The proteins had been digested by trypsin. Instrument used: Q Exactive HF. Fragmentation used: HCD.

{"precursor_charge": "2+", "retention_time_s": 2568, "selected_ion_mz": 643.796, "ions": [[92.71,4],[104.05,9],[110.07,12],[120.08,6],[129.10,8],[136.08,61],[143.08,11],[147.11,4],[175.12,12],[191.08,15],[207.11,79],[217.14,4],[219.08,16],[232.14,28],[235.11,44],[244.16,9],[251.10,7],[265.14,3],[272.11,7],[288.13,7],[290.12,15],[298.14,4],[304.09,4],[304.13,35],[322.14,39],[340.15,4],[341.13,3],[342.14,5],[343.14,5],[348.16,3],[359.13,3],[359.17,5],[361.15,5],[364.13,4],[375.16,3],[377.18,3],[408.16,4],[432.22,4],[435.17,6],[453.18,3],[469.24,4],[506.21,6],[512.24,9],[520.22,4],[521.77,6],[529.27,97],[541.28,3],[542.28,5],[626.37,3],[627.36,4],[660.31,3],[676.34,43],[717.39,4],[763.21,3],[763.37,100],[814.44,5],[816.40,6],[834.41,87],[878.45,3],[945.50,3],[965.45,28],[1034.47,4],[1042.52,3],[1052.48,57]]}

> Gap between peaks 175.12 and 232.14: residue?
The gap equals 57.02 and corresponds to glycine (G), which has a residue mass of 57.02.

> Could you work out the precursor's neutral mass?
1285.577 Da, calculated as (m/z − 1.00728) × 2.

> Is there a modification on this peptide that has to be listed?
No.

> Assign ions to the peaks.
y1 +R = 175.12, y2 +G = 232.14, y4 +AE = 432.22, y5 +P = 529.27, y6 +F = 676.34, y7 +S = 763.37, y8 +A = 834.41, y9 +M = 965.45, y10 +S = 1052.48, b2 +AY = 235.11, b3 +S = 322.14, b4 +M = 453.18, y5-NH3 = 512.24, y8-H2O = 816.40, y10-H2O = 1034.47, b3-H2O = 304.13, b4-H2O = 435.17, b5-H2O = 506.21, a2 = 207.11, SM-CO internal = 191.08, SM internal = 219.08, YS internal = 251.10, SMA-H2O internal = 272.11, SMA internal = 290.12, PAE internal = 298.14, imm M = 104.05, imm F = 120.08, imm Y = 136.08

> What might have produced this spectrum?
AYSMASFPAEGR
Conf.: confident

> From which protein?
Na(+)-translocating NADH-quinone reductase subunit F (nqrF, A0ABY0U1D3, Maribacter dokdonensis), residues 223 to 234.

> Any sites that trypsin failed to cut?
No.